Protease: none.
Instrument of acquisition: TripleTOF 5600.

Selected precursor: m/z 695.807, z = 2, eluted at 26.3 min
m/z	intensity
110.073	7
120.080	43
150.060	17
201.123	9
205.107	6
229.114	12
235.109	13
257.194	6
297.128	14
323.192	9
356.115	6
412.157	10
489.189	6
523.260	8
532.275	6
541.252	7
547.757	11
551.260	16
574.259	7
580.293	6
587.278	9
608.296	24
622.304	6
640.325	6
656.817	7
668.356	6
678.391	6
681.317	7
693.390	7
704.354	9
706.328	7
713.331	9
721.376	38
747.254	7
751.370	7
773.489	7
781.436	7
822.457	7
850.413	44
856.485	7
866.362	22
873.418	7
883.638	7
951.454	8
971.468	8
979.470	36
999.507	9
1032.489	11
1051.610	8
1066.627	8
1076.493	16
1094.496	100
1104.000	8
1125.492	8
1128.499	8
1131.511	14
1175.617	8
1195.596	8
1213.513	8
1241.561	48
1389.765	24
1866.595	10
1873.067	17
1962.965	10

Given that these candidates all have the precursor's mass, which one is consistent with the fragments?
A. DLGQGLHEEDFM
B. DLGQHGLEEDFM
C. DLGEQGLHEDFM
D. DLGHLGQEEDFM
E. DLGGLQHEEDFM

Option B, DLGQHGLEEDFM.

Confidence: 0.99
Assignments:
b10 1094.496
b11 1241.561
b8 850.413
imm. F 120.080
b7 721.376
b9 979.470
b6 608.296
y1 150.060
b10-H2O 1076.493
b5 551.260
y2 297.128
b2 229.114
b10++ 547.757
y3 412.157
a2 201.123
b7-NH3 704.354
a5 523.260
a9 951.454
imm. H 110.073
y8++ 489.189
a6 580.293